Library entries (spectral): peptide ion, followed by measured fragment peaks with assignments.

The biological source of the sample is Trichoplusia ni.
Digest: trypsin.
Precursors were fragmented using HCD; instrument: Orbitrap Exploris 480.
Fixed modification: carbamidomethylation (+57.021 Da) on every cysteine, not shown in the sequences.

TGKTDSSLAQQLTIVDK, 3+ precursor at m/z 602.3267
129.103 [41%] = y1-H2O, 130.087 [13%] = y1-NH3, 146.094 [9%], 147.114 [31%] = y1, 183.078 [9%], 186.125 [8%] = int GK, 187.146 [15%] = int LT-CO, 200.104 [33%] = int AQ, 204.136 [7%], 215.140 [22%] = int LT,
240.099 [16%], 242.151 [9%] = int QL, 244.130 [7%] = y2-H2O, 257.125 [11%] = int QQ, 262.141 [56%] = y2, 287.173 [8%] = b3, 310.215 [10%], 321.150 [8%], 325.190 [11%], 328.164 [9%] = int AQQ,
329.663 [7%], 343.201 [7%] = y3-H2O, 352.199 [6%], 353.184 [7%], 361.210 [54%] = y3, 372.699 [7%], 381.705 [19%], 386.698 [14%] = b8-H2O(2+), 395.704 [10%] = b8(2+), 399.743 [14%] = y7-H2O(2+),
431.222 [16%] = b9(2+), 436.222 [16%], 454.232 [9%], 455.260 [8%], 463.771 [25%] = y8-H2O(2+), 474.295 [30%] = y4, 503.249 [20%] = b5, 519.244 [7%], 549.307 [13%], 575.343 [77%] = y5,
590.281 [8%] = b6, 641.294 [12%], 659.305 [52%] = b7-H2O, 677.314 [100%] = b7, 677.383 [7%], 688.427 [73%] = y6, 703.367 [7%], 754.378 [7%], 772.390 [22%] = b8-H2O, 790.399 [67%] = b8,
790.481 [6%], 798.480 [12%] = y7-H2O, 799.462 [27%] = y7-NH3, 816.487 [58%] = y7, 825.419 [7%], 843.429 [9%] = b9-H2O, 861.435 [34%] = b9, 910.507 [9%], 927.523 [40%] = y8-NH3, 944.547 [30%] = y8,
980.551 [8%], 989.497 [15%] = b10, 998.560 [9%] = y9-NH3, 1015.580 [22%] = y9
How sure: 99%

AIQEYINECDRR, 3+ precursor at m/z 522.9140
120.082 [5%], 129.067 [4%], 129.103 [4%], 136.076 [26%] = imm. Y, 153.103 [4%], 157.134 [100%] = a2, 166.115 [9%] = y2(2+), 175.120 [28%] = y1, 185.130 [15%] = b2, 185.166 [7%],
195.077 [4%], 201.107 [4%], 212.104 [5%], 230.115 [6%] = int QE-CO, 239.115 [4%], 240.100 [8%] = int QE-H2O, 241.084 [6%], 249.162 [8%], 258.110 [11%] = int QE, 274.616 [4%],
293.116 [5%] = int EY, 313.211 [5%] = y2-H2O, 331.221 [24%] = y2, 368.167 [5%] = y5(2+), 370.707 [5%], 379.714 [10%], 389.253 [6%], 411.167 [8%], 414.224 [4%], 421.175 [6%] = int QEY,
423.231 [4%], 425.185 [15%] = y6(2+), 455.193 [6%], 455.541 [21%], 481.730 [18%] = y7(2+), 514.776 [7%], 548.225 [7%], 563.262 [41%] = y8(2+), 574.245 [5%], 590.331 [10%],
592.251 [7%], 618.779 [5%] = y9-H2O(2+), 619.280 [9%], 627.683 [6%], 627.782 [43%] = y9(2+), 661.364 [5%], 662.372 [6%], 674.298 [9%], 682.807 [22%] = y10-H2O(2+), 683.302 [71%] = y10-NH3(2+),
691.813 [85%] = y10(2+), 718.299 [4%] = y5-NH3, 718.372 [6%], 758.420 [11%], 790.426 [14%], 817.449 [5%], 832.341 [19%] = y6-NH3, 833.408 [14%], 845.454 [5%], 932.477 [7%],
945.433 [6%] = y7-NH3, 973.534 [4%], 1018.534 [6%], 1108.498 [6%] = y8-NH3
How sure: 99%

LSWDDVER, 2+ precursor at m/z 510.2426
120.082 [4%], 125.108 [6%], 128.108 [3%], 130.066 [5%], 132.082 [9%], 136.077 [2%], 148.244 [2%], 155.119 [6%], 158.094 [2%] = y1-NH3, 159.093 [57%] = imm. W,
170.061 [12%], 173.130 [39%] = a2, 175.120 [27%] = y1, 183.114 [2%] = b2-H2O, 183.581 [2%], 185.167 [4%], 187.088 [5%], 187.110 [3%], 195.146 [2%], 198.125 [2%],
198.484 [2%], 201.125 [22%] = b2, 202.246 [2%], 212.045 [2%], 224.081 [2%], 226.120 [10%], 246.125 [16%] = int SW-CO, 256.110 [3%] = int SW-H2O, 272.173 [3%], 274.121 [11%] = int SW,
285.090 [5%], 287.137 [5%] = y2-NH3, 302.116 [3%] = int WD, 304.164 [8%] = y2, 388.009 [2%], 400.117 [3%], 401.674 [32%] = y6-NH3(2+), 403.232 [30%] = y3, 408.505 [2%], 417.142 [3%] = int WDD,
466.232 [2%], 501.234 [3%], 504.173 [3%] = int SWDD, 518.260 [47%] = y4, 581.381 [24%], 615.281 [2%] = y5-H2O, 616.263 [2%] = y5-NH3, 633.288 [93%] = y5, 688.294 [2%], 785.314 [3%],
802.344 [3%] = y6-NH3, 806.494 [6%], 819.368 [90%] = y6, 888.387 [10%] = y7-H2O, 906.401 [100%] = y7, 916.393 [5%]
How sure: 99%

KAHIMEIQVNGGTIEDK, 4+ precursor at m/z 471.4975
120.082 [57%], 129.067 [30%], 129.103 [100%] = y1-H2O, 130.087 [39%] = y1-NH3, 147.114 [68%] = y1, 172.073 [24%] = int NG, 175.120 [25%], 183.114 [25%] = b2-NH3, 187.145 [93%] = int TI-CO, 191.119 [16%],
197.129 [22%] = int TI-H2O, 209.104 [39%] = int AH, 215.140 [46%] = int TI, 234.146 [21%], 235.121 [15%], 243.135 [18%] = int EI, 255.147 [70%], 262.141 [75%] = y2, 272.174 [78%], 283.179 [16%],
313.117 [15%], 322.190 [23%] = int AHI, 337.200 [29%] = b3, 355.688 [84%] = b6(2+), 366.685 [17%], 372.108 [22%], 373.173 [70%] = y3-H2O, 382.171 [14%], 391.183 [56%] = y3, 398.233 [35%],
399.689 [16%], 412.231 [87%] = b7(2+), 415.212 [53%], 420.744 [59%], 433.259 [13%] = b4-NH3, 450.284 [42%] = b4, 453.228 [13%] = int AHIM, 467.746 [29%] = b8-NH3(2+), 476.262 [71%] = b8(2+), 479.262 [13%],
504.271 [46%] = y4, 517.277 [15%] = b9-NH3(2+), 581.325 [15%] = b5, 582.276 [25%], 591.304 [18%], 592.306 [21%], 595.306 [17%], 604.346 [13%], 605.317 [16%] = y5, 662.344 [22%] = y6,
693.343 [20%] = b6-NH3, 701.348 [19%] = y7-H2O, 710.370 [100%] = b6, 719.361 [51%] = y7, 727.415 [32%], 732.361 [25%], 739.368 [25%], 798.370 [33%], 821.400 [20%], 823.457 [49%] = b7,
833.406 [33%] = y8, 840.482 [14%], 897.433 [18%], 951.513 [26%] = b8
How sure: 99%

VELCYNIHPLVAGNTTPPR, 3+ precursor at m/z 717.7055
131.119 [5%], 133.044 [5%] = imm. C(cam), 136.901 [4%], 138.438 [4%], 146.551 [4%], 175.122 [4%] = y1, 201.124 [59%] = a2, 215.141 [6%], 229.119 [60%] = b2, 274.123 [7%] = int LC,
369.227 [14%] = y3, 438.147 [11%] = int CYN, 446.449 [4%], 457.671 [4%], 470.274 [7%] = y4, 496.617 [4%], 500.267 [5%], 551.234 [13%] = int LCYN, 561.821 [6%] = y11(2+), 630.351 [9%] = y12(2+),
630.854 [9%] = y12(2+) iso1, 688.292 [8%], 743.920 [5%] = y14(2+), 759.715 [4%], 773.371 [5%], 801.380 [9%], 813.427 [16%] = y8, 825.450 [14%] = y15(2+), 878.998 [5%], 905.463 [18%] = y16(2+),
912.499 [10%] = y9, 962.006 [16%] = y17(2+), 1018.033 [7%], 1027.527 [5%], 1122.636 [100%] = y11, 1259.697 [24%] = y12, 1741.750 [5%]
How sure: 99%